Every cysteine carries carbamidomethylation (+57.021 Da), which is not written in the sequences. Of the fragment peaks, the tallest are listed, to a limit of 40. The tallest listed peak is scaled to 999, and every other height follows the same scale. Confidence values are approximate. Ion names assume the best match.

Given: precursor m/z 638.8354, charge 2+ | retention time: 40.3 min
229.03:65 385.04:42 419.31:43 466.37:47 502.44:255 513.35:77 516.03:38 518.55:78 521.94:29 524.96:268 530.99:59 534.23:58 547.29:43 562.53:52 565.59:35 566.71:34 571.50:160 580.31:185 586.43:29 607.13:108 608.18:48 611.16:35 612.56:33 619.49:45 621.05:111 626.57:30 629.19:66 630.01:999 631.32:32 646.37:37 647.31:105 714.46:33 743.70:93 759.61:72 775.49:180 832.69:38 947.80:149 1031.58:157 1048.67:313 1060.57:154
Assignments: 502.44 y(5) | 743.70 y(7) +IK | 947.80 y(9) +GM[Oxidation] | 1048.67 y(10) +T | 524.96 y(10)(2+) | 229.03 b(2) +VE | 534.23 b(5) +TGM[Oxidation] | 647.31 b(6) +I | 775.49 b(7) +K | 1060.57 b(10) +PGM | 1031.58 y(10)-NH3 | 571.50 b(11)-H2O(2+) | 580.31 b(11)(2+) or y(11)-H2O(2+) | 630.01 precursor-H2O(2+)
Proposed peptides:
* VETGM[Oxidation]IKPGMVV - 0.99
Modified residues: oxidation on M5 | Formula: C55H97N13O17S2 | Calculated monoisotopic mass: 1275.6567 Da | Precursor error: -0.3 ppm | Intensity explained: 71% | Neutral mass: 1275.656 Da | Cleavage: one end was not made by the enzyme

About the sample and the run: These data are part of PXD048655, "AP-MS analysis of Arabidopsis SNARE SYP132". Source organism: Arabidopsis thaliana. Digestion enzyme: trypsin. Instrument: LTQ Orbitrap Elite (fragmentation by CID). Fragments were measured at unit resolution, so match them within 0.5 m/z.